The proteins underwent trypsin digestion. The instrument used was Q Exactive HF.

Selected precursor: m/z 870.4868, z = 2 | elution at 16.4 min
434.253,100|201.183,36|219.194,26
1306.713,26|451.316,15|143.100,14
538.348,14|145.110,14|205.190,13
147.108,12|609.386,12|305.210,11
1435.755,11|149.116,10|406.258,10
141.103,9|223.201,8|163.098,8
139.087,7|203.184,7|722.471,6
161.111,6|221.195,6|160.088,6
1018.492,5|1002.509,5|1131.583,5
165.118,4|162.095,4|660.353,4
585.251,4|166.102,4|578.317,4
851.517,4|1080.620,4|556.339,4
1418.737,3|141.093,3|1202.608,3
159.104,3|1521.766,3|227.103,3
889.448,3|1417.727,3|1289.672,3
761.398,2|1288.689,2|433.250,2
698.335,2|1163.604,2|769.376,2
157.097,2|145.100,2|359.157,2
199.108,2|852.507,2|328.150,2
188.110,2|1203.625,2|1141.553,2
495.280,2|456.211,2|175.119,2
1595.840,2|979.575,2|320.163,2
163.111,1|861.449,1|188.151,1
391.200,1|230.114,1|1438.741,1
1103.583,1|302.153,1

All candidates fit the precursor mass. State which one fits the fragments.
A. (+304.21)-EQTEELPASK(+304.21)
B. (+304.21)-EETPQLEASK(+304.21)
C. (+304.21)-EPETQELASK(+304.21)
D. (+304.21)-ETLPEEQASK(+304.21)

Option C.

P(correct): 99%
Annotated peaks: y(1) = 451.316 | y(2) = 538.348 | y(3) = 609.386 | y(4) = 722.471 | y(5) = 851.517 | y(6) = 979.575 | y(7) = 1080.620 | y(9) = 1306.713 | b(1) = 434.253 | b(3) = 660.353 | b(4) = 761.398 | b(5) = 889.448 | b(6) = 1018.492 | b(7) = 1131.583 | b(8) = 1202.608 | b(9) = 1289.672 | y(9)-H2O = 1288.689 | a(1) = 406.258 | a(7) = 1103.583 | internal PE-CO = 199.108 | internal PE = 227.103 | internal TQ = 230.114 | internal PET = 328.150 | internal ETQ = 359.157 | internal PETQ = 456.211 | internal PETQE = 585.251 | internal PETQEL = 698.335 | tag ion = 305.210